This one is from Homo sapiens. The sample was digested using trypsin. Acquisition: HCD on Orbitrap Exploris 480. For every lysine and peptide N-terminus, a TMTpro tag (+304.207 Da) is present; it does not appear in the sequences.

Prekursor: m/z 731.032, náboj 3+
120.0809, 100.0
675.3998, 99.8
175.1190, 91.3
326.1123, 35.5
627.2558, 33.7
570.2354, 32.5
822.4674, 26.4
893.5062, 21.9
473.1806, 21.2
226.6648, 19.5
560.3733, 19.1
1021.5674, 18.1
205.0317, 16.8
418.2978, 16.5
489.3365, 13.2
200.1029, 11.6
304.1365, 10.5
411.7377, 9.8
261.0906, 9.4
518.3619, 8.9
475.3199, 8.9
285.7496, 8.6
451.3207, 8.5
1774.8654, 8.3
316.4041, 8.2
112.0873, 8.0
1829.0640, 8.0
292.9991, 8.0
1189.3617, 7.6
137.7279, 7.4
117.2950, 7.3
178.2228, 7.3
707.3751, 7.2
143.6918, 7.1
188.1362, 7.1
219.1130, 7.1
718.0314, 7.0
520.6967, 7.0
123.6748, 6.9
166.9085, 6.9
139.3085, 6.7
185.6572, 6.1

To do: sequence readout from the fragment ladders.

Neutral precursor mass: 2190.074 Da, from m/z 731.032 at charge 3+.

y series, C-terminal residue first, counted from water plus a proton (19.018):
y1 175.1190: +156.1012 = R
y2 326.1123: +150.9933 = C(+47.98)
y3 473.1806: +147.0683 = F
y4 570.2354: +97.0548 = P
y5 627.2558: +57.0204 = G
From the last y ion to the intact peptide (MH+): 1563.83 = residues left unassigned

We read the b series from the N-terminus, starting from a proton (1.007):
b1 418.2978: +417.2905 = L/I with the terminal +304.21
b2 489.3365: +71.0387 = A
b3 560.3733: +71.0368 = A
b4 675.3998: +115.0265 = D
b5 822.4674: +147.0676 = F
b6 893.5062: +71.0388 = A
b7 1021.5674: +128.0612 = Q

Between the cleavages of b 1021.5674 and y 627.2558, by the precursor mass: 543.27 = residues left unassigned

The steps fix LAADFAQ{543.27}GPFC[Trioxidation]R, where a mass stands for residues that they leave open. Any L could be I.

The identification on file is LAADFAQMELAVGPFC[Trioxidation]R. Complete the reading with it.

MELAV accounts for the 543.27 gap (calc. 543.273).
The peptide's calculated mass is 2190.077 Da.

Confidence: 0.90
Assigned peaks: 112.0873 [immonium R-NH3]; 120.0809 [immonium F]; 175.1190 [y1]; 200.1029 [internal AQ]; 219.1130 [internal FA]; 261.0906 [internal ME]; 326.1123 [y2]; 418.2978 [b1]; 473.1806 [y3]; 489.3365 [b2]; 560.3733 [b3]; 570.2354 [y4]; 627.2558 [y5]; 675.3998 [b4]; 822.4674 [b5]; 893.5062 [b6]; 1021.5674 [b7]